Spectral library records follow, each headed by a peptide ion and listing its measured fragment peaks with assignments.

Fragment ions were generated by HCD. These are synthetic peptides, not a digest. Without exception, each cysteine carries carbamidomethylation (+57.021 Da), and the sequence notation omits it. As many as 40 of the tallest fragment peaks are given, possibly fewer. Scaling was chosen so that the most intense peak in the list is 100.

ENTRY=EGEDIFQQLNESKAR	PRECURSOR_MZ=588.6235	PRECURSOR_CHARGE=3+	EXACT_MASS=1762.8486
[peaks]
120.081 [34] <Imm-F>
165.102 [15]
169.061 [19] <b2-H2O>
175.119 [10] <y1>
187.071 [10] <b2>
201.123 [15] <internal-DI-CO>
229.118 [9] <internal-DI>
245.077 [11] <internal-ED>
246.156 [11] <y2>
270.108 [9]
276.134 [30] <internal-FQ>
298.103 [30] <b3-H2O>
323.135 [11]
342.202 [17]
395.120 [20]
404.194 [12] <internal-FQQ>
409.229 [10] <y7++>
413.130 [75] <b4-H2O>
461.284 [23] <y4>
464.255 [15] <y8-H2O++>
464.748 [26] <y8-NH3++>
473.259 [16] <y8++>
480.209 [11]
498.218 [21]
519.771 [16]
526.215 [11] <b5-H2O>
528.284 [43] <y9-H2O++>
528.778 [65] <y9-NH3++>
537.289 [24] <y9++>
590.326 [18] <y5>
593.305 [25]
602.312 [13] <y10-NH3++>
610.823 [100] <y10++>
667.366 [14] <y11++>
704.369 [53] <y6>
724.878 [15] <y12++>
817.453 [44] <y7>
928.487 [14] <y8-NH3>
945.512 [48] <y8>
1073.571 [11] <y9>
Conf.: 99%

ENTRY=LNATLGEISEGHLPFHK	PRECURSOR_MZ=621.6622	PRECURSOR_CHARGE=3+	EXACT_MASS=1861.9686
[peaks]
110.071 [48] <Imm-H>
120.081 [22] <Imm-F>
129.102 [15] <y1-H2O>
130.087 [19] <y1-NH3>
136.075 [21]
147.113 [19] <y1>
147.410 [18]
158.092 [14]
171.113 [17] <internal-LG>
183.112 [34]
187.071 [16] <internal-GE>
187.144 [26] <internal-TL-CO>
200.139 [19] <a2>
211.108 [27] <b2-NH3>
215.139 [23] <internal-TL>
228.134 [68] <b2>
240.136 [14]
266.160 [17] <y2-H2O>
269.125 [14]
284.172 [41] <y2>
300.155 [35] <internal-LGE>
300.940 [13]
325.705 [13]
355.199 [14]
356.188 [13]
524.252 [13]
528.295 [100] <y4>
582.811 [14] <y10++>
641.378 [13] <y5>
675.842 [18] <y12++>
710.322 [14]
732.385 [15] <y13++>
789.521 [13]
822.958 [14]
823.396 [20]
835.457 [25] <y7>
1013.869 [13]
1051.528 [41] <y9>
1269.671 [14]
1350.682 [22] <y12>
Conf.: 99%

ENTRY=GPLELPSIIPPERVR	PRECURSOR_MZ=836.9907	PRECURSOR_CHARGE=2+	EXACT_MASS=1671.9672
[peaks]
155.082 [20] <b2>
175.119 [20] <y1>
183.149 [7] <internal-PL-CO>
211.144 [6] <internal-PL>
240.170 [11] <a3>
250.155 [7] <b3-H2O>
268.166 [23] <b3>
298.176 [8] <internal-LPS>
334.176 [10]
340.187 [12] <internal-PLE>
369.213 [15] <a4>
379.197 [12] <b4-H2O>
397.208 [42] <b4>
430.289 [13] <y3>
464.288 [8]
465.272 [11]
482.297 [28] <a5>
492.281 [8] <b5-H2O>
510.293 [24] <b5>
582.349 [54] <y10++>
638.890 [62] <y11++>
694.388 [8]
703.415 [14] <y12++>
736.411 [34] <y6-NH3>
753.437 [66] <y6>
807.462 [10] <b8>
827.989 [26] <p-H2O++>
849.495 [8] <y7-NH3>
866.521 [18] <y7>
920.551 [9] <b9>
1007.590 [15]
1066.634 [7] <y9>
1103.661 [9]
1121.676 [10]
1145.683 [7] <y10-H2O>
1146.666 [51] <y10-NH3>
1163.691 [100] <y10>
1276.769 [7] <y11>
1470.862 [6] <a14>
1498.862 [6] <b14>
Conf.: 99%